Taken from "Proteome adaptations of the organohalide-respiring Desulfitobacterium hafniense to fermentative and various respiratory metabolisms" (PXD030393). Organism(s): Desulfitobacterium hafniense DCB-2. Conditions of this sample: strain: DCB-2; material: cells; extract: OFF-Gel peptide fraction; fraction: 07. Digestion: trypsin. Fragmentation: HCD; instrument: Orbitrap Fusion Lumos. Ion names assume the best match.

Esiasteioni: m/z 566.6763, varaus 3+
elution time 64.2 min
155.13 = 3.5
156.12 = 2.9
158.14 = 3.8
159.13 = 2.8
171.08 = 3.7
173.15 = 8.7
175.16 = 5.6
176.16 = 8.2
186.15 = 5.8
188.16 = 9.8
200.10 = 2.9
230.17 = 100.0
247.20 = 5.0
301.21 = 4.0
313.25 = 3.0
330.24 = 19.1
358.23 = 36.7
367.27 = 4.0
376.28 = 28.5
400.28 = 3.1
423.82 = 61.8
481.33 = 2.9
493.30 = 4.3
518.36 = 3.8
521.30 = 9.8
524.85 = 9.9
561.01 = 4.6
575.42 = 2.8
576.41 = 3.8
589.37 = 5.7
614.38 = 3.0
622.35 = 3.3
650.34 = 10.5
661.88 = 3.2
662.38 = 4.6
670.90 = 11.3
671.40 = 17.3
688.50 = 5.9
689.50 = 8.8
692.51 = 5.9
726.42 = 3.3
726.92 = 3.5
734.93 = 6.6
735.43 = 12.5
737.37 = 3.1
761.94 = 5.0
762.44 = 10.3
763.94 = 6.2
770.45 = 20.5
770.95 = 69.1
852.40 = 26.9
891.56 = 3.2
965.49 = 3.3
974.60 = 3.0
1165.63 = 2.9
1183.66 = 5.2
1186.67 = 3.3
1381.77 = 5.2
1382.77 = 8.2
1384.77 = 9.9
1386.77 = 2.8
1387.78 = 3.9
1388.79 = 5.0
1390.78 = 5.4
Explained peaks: 230.17 is tag ion, 330.24 is a1, 358.23 is b1, 367.27 is y2^2, 376.28 is y1, 423.82 is y3^2, 481.33 is y4^2, 493.30 is a2, 521.30 is b2, 524.85 is y5^2, 561.01 is precursor-NH3^3, 589.37 is y6^2, 622.35 is a3, 650.34 is b3, 661.88 is b7^2, 662.38 is b7^2+i, 670.90 is y7^2, 671.40 is y7^2+i, 737.37 is b4, 852.40 is b5, 965.49 is b6
Proposed peptides:
1. [TMT6plex]-QYESDLK[TMT6plex]K[TMT6plex]	confident, 99%
PTMs: a TMT 6/10/11-plex tag on the N-terminus, a TMT 6/10/11-plex tag on K7 and a TMT 6/10/11-plex tag on K8; Chemical formula: C68[13C]12H131N14[15N]3O22; Calculated monoisotopic mass: 1696.9968 Da; Mass error: +6.0 ppm; Bonds covered: 7 of 7; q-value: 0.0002